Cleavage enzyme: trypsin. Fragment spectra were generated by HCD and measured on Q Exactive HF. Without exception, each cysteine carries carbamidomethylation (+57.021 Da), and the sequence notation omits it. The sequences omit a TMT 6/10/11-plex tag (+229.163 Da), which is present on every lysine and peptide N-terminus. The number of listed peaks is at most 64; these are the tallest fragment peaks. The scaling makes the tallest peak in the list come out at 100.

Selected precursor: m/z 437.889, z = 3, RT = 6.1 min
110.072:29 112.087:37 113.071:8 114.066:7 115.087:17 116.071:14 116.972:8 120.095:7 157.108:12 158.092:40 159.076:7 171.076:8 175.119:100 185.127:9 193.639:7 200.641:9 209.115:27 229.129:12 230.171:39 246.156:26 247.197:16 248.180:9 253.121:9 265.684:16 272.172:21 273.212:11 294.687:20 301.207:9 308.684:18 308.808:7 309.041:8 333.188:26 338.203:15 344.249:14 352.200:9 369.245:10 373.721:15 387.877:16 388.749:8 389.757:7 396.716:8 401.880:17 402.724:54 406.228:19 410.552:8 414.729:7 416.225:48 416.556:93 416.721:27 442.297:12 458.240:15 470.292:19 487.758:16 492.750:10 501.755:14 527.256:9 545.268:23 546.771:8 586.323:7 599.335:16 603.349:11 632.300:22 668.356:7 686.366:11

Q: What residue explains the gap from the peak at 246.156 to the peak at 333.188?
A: gap=87.032; residue=serine (S); residue mass=87.032

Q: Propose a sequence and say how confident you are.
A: RTESEM(ox)SAR, probability 99%

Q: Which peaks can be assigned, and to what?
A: {"y1": 175.119, "prec-CH4SO³⁺": 416.556, "y4-CH4SO": 416.225, "y1-NH3": 158.092, "intact tag": 230.171, "R-NH3 immonium": 112.087, "b5²⁺": 416.721, "y2": 246.156, "y3": 333.188, "y5-CH4SO": 545.268, "y6-CH4SO": 632.300, "b2-NH3": 470.292, "b3²⁺": 308.684, "b3-NH3": 599.335, "y2-NH3": 229.129, "y1-H2O": 157.108, "b4-NH3": 686.366, "b4²⁺": 352.200, "b1²⁺": 193.639}